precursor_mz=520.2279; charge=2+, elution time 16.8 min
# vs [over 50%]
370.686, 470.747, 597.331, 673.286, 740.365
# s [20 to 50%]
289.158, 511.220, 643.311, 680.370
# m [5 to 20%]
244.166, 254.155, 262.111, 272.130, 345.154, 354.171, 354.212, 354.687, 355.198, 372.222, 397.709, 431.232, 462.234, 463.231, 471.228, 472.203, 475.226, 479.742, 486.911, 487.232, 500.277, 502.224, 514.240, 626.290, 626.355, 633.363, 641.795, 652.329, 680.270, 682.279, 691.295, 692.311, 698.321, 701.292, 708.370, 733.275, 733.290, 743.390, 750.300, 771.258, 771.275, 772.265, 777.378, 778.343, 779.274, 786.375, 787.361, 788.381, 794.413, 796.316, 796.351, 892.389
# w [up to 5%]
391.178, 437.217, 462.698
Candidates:
1. FNT[Phospho]PQQPK	0.99
Modifications: phosphorylation on T3; Monoisotopic mass: 1038.4536 Da; Error: -11.8 ppm; Matched intensity: 29%; Backbone bonds with an ion: 6 of 7; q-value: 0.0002; Protein: Obg-like ATPase 1 (OLA1, Q9NTK5); Location: 387-394; Species: Homo sapiens; Observed mass: 1038.441 Da; Residues whose order the peaks leave open: P7-K8
Ion assignments: [(244.17, "y2"), (372.22, "y3"), (500.28, "y4"), (597.33, "y5"), (778.34, "y6"), (892.39, "y7"), (354.21, "y3-H2O"), (355.20, "y3-NH3"), (680.37, "y6-H3PO4"), (794.41, "y7-H3PO4"), (397.71, "y7-H3PO4++"), (345.15, "b3-H3PO4"), (698.32, "b6-H3PO4"), (779.27, "b6-NH3"), (511.22, "precursor-H2O++")]

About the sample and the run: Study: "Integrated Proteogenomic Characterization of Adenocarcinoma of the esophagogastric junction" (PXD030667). Source organism: Homo sapiens. For digestion, trypsin was used. Note that the instrument was autoflex.